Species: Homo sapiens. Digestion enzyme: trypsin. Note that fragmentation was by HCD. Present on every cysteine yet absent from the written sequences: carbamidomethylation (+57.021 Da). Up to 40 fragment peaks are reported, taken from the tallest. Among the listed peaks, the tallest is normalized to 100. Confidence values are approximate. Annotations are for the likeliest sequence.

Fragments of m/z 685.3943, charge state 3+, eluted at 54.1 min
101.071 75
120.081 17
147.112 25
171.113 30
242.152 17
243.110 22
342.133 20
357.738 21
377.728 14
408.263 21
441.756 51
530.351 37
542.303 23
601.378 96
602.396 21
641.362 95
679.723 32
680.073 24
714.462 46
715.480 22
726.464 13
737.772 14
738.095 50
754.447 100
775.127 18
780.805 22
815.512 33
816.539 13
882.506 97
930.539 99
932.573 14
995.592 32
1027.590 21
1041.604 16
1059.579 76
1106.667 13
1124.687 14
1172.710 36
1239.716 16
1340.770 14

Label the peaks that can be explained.
- b6, 754.447
- y8, 930.539
- b7, 882.506
- y5, 601.378
- b5, 641.362
- y9, 1059.579
- imm(Q), 101.071
- b7^2+, 441.756
- y6, 714.462
- y7, 815.512
- precursor-NH3^3+, 679.723
- b8, 995.592
- y1, 147.112
- y7^2+, 408.263
- precursor^2+, 1027.590
- y6^2+, 357.738
- IQ internal, 242.152
- b6^2+, 377.728

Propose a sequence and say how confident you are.
[Acetyl]-LRTEVIQLEDTLAQVRK
Match probability: 99%

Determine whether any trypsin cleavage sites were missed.
The number of missed sites is 2: after R2 and R16.

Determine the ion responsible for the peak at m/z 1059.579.
The m/z 1059.579 peak is y9, meaning the last 9 residues (EDTLAQVRK), charge 1+.

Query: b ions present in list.
b5, b6, b7 and b8.

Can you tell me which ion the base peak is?
The ion b6 gives the peak at m/z 754.447; it corresponds to the first 6 residues (LRTEVI), charge 1+.